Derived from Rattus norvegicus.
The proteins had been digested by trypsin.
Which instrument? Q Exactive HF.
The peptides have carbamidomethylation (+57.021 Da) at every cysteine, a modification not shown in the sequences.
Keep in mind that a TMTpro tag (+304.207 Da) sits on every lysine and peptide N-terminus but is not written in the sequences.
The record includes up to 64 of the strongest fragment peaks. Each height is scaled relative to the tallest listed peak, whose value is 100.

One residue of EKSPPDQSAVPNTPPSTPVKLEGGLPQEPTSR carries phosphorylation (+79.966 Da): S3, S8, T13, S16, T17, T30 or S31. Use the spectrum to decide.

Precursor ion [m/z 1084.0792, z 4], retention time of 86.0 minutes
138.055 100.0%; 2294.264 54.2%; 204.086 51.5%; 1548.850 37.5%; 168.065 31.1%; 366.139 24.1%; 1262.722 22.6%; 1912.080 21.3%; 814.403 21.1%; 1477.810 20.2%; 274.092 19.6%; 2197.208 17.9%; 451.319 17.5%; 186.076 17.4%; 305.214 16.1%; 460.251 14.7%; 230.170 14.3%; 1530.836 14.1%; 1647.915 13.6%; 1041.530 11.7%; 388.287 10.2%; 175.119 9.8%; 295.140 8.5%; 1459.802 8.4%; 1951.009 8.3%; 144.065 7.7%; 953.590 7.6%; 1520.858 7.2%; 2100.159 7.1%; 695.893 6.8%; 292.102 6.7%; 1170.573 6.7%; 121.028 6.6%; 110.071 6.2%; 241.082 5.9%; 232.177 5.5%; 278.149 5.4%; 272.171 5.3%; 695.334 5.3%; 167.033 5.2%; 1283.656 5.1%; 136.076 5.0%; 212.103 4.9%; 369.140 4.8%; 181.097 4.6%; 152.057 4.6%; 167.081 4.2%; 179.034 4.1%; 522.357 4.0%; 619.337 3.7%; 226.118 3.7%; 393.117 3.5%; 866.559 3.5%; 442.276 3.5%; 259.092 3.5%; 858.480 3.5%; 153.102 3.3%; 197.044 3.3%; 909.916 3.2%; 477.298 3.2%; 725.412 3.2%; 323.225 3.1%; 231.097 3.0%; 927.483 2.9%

Evidence: y17+ at 2100.159, y18+ at 2197.208 and y19+ at 2294.264. Fits T13. Does not fit S16. A fit to y17+ at 2100.159, y18+ at 2197.208 and y19+ at 2294.264 is obtained with T13 and not with T17. The ions b8+ at 1477.810, b9+ at 1548.850 and b10+ at 1647.915 fit T13 and not S8. The residue carrying it is T13: EKSPPDQSAVPNT[Phospho]PPSTPVKLEGGLPQEPTSR.

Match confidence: 0.99
Marked peaks: 175.119 y1+; 460.251 y4+; 814.403 y7+; 927.483 y8+; 1041.530 y10+; 1170.573 y11+; 1283.656 y12+; 858.480 y13++; 1912.080 y15+; 2100.159 y17+; 2197.208 y18+; 2294.264 y19+; 866.559 b2+; 953.590 b3+; 477.298 b3++; 1262.722 b6+; 695.893 b7++; 1477.810 b8+; 1548.850 b9+; 1647.915 b10+; 1459.802 b8-H2O+; 1530.836 b9-H2O+; 1520.858 a9+; 212.103 int(PN); 226.118 int(PQ); 393.117 int(PNT[Phospho]); 305.214 tag ion